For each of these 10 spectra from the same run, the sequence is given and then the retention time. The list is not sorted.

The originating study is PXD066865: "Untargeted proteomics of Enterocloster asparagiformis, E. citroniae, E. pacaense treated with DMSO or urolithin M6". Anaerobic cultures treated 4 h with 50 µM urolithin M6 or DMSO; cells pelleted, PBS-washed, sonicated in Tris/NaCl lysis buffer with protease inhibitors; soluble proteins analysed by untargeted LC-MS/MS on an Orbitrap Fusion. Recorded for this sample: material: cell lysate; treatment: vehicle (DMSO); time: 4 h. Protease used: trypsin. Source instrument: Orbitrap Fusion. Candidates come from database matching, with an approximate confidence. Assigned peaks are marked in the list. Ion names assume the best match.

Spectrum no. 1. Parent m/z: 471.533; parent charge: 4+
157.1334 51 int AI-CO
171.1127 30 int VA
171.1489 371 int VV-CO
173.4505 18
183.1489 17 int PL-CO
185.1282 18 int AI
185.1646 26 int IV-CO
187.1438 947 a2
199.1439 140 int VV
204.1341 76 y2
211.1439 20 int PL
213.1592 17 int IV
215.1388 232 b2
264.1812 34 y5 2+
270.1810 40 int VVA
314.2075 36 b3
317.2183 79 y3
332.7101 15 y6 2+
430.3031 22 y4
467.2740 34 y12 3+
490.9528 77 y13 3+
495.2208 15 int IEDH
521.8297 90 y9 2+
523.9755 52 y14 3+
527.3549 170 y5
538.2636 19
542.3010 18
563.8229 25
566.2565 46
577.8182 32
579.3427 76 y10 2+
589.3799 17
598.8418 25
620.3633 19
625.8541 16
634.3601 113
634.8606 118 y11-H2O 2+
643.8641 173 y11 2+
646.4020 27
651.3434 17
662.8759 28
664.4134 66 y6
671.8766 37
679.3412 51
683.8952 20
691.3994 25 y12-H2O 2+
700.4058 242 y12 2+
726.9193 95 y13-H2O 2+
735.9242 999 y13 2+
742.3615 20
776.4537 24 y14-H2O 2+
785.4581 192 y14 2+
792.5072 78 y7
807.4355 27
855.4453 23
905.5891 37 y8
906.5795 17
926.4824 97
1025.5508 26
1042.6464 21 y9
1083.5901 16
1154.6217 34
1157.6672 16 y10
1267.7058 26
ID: TIVVAIEDHIKHPLIGK, probability 0.99
RT: 101.1 min

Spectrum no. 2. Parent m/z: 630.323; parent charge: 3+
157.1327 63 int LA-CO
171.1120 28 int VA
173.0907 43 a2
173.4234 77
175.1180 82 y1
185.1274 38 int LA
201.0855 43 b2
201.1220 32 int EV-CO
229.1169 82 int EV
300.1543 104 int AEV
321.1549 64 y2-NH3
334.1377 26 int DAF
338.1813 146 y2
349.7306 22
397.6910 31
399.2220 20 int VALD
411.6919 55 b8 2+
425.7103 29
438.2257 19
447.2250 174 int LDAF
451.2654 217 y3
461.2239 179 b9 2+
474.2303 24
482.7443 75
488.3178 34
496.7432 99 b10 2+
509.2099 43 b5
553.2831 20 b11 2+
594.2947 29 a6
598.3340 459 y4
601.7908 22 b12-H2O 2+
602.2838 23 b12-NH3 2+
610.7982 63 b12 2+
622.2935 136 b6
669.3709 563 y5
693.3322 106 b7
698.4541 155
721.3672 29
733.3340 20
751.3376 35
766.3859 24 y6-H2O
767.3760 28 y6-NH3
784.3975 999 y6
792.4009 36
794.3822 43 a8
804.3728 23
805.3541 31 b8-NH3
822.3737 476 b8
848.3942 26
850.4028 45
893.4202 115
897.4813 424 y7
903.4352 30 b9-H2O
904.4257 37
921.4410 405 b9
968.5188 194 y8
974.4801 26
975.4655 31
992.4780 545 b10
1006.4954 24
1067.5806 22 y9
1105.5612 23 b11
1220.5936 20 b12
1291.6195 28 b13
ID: AEGNHLAEVALDAFIYR, probability 0.99
RT: 128.0 min

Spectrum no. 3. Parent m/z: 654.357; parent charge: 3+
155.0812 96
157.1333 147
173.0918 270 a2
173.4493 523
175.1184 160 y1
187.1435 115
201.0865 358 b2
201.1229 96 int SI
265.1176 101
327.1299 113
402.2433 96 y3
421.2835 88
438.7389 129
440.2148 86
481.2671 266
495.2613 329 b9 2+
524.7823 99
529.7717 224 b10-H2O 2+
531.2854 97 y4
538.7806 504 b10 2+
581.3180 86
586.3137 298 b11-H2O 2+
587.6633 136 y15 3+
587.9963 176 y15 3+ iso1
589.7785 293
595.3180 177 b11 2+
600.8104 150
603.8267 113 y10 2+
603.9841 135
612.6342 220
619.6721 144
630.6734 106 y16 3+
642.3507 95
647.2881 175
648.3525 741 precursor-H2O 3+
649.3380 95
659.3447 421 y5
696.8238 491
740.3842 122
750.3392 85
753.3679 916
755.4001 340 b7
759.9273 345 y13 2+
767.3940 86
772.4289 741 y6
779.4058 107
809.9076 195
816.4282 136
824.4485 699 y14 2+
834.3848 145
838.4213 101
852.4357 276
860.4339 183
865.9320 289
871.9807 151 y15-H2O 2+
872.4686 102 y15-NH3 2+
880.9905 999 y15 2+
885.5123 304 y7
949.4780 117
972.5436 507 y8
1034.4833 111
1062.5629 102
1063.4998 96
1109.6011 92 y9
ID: AELEGRVPHSIIQENLR, probability 0.99
RT: 77.5 min

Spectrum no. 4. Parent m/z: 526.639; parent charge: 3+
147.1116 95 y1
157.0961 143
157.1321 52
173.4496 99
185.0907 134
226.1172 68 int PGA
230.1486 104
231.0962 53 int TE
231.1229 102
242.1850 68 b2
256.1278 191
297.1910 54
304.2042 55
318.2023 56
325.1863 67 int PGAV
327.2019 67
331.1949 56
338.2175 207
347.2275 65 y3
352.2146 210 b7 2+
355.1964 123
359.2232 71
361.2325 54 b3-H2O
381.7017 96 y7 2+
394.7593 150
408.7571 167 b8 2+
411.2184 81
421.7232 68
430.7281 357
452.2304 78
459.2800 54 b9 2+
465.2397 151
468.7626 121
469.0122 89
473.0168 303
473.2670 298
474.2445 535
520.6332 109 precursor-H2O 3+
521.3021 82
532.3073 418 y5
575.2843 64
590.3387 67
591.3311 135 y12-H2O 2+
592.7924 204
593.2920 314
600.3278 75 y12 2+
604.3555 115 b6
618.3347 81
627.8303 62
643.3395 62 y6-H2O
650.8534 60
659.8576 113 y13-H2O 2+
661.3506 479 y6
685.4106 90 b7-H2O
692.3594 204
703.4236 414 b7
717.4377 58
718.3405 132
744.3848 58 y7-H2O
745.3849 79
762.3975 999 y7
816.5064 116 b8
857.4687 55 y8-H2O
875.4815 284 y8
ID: IKHPGAVLTEGQTVK, probability 0.99
RT: 48.2 min

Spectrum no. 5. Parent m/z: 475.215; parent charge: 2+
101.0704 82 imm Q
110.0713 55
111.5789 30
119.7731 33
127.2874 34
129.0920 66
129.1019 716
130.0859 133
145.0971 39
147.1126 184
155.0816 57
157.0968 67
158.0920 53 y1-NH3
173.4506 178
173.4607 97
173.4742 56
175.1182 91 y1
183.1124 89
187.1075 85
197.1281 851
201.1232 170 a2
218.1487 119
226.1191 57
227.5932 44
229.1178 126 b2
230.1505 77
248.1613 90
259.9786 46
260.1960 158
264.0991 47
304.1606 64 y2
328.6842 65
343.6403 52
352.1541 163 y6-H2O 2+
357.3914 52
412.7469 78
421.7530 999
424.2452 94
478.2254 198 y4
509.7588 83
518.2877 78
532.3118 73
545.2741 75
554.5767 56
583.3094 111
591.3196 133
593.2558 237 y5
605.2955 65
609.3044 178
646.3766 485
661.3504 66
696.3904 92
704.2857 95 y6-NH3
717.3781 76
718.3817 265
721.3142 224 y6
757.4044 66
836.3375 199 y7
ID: LDQDSSER, probability 0.99
RT: 22.5 min

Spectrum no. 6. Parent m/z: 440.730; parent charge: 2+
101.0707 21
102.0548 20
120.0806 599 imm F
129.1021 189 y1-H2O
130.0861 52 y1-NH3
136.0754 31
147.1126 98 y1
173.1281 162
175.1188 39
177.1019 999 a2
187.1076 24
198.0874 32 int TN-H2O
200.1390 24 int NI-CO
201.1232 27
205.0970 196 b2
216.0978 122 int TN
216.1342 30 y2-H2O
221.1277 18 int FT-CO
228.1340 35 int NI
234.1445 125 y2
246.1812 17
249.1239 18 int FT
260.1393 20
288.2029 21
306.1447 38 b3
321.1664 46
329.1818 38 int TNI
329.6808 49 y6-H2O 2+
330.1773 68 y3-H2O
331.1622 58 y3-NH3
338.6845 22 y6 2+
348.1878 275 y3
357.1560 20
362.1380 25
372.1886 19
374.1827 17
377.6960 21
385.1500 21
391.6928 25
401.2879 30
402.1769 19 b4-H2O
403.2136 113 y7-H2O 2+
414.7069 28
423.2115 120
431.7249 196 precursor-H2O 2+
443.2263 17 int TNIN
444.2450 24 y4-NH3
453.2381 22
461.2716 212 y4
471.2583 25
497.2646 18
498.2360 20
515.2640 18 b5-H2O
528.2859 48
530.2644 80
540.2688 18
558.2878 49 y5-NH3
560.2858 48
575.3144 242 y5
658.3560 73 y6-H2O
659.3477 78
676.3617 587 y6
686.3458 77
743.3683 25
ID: GFTNINSK, probability 0.99
RT: 45.3 min

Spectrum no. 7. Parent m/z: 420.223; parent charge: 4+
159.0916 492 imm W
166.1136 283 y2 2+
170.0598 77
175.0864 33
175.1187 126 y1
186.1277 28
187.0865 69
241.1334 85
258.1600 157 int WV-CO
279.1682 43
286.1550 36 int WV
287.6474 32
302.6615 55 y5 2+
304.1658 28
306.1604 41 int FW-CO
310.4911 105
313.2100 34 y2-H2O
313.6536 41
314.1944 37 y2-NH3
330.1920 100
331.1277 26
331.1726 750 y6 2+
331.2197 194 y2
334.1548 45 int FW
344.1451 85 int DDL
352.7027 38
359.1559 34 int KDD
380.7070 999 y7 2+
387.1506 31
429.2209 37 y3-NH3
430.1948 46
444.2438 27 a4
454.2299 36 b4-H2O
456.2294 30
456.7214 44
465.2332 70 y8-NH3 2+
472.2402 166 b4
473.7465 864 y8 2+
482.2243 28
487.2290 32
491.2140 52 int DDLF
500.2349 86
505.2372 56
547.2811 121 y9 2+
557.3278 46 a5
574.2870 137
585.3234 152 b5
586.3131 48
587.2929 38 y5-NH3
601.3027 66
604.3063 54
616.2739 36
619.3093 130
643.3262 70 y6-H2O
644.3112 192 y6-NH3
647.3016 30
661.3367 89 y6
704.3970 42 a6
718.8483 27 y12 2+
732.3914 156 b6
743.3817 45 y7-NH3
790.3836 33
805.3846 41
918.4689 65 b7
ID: IKDDLFWVGGTDRR, probability 0.99
RT: 86.6 min

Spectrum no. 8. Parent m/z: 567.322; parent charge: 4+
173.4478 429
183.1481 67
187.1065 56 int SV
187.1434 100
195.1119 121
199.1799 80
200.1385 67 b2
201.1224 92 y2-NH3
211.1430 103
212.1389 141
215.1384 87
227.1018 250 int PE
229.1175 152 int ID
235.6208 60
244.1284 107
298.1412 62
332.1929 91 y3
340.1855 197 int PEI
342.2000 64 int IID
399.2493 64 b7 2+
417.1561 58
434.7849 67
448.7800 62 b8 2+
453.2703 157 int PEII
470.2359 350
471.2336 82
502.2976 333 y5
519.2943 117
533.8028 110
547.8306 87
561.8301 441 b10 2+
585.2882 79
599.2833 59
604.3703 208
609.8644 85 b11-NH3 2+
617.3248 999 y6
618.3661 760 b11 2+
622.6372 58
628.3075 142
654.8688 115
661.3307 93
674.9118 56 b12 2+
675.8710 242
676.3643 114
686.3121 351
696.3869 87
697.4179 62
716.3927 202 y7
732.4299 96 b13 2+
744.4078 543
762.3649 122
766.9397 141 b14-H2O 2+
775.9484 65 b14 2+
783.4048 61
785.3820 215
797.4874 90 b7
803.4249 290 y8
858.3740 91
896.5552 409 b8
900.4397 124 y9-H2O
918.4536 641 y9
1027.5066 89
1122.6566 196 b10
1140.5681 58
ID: AKKIEQVVPEIIDSVDGLNAK, probability 0.99
RT: 114.2 min

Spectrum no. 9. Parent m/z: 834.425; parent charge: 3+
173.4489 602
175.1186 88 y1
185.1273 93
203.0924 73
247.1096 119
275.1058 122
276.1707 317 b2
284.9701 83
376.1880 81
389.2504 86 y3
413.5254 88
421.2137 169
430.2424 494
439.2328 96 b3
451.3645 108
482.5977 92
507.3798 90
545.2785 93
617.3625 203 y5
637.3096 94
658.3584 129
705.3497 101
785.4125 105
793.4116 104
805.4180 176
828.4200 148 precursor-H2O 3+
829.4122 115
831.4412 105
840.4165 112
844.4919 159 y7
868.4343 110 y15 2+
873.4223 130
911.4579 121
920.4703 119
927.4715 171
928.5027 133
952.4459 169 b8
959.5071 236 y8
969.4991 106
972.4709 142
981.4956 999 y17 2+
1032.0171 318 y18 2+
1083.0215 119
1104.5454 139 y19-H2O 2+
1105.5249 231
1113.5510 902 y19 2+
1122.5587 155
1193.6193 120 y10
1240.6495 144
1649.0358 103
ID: FKYTPEGELDKAYDNILDTLR, probability 0.99
RT: 131.4 min

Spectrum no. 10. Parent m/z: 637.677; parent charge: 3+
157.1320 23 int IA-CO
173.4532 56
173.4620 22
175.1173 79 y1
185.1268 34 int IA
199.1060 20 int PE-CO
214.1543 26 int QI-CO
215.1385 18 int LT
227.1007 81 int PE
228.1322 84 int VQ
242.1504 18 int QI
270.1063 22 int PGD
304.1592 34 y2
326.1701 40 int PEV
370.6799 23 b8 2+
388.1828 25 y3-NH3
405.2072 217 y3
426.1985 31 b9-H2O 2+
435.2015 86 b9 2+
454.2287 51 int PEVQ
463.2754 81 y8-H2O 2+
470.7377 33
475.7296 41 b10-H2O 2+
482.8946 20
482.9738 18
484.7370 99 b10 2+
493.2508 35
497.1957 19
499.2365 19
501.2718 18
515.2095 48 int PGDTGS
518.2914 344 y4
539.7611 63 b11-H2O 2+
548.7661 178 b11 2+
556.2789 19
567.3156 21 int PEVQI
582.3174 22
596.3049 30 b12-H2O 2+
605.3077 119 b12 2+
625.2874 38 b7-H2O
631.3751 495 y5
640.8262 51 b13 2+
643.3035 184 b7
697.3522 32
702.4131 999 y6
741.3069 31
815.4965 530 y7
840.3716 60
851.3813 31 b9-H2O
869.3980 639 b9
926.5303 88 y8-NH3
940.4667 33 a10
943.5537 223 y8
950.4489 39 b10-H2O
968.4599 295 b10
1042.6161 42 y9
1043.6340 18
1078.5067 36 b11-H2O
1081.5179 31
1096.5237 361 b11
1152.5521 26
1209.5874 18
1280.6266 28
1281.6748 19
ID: KPGDTGSPEVQIAILTER, probability 0.99
RT: 97.9 min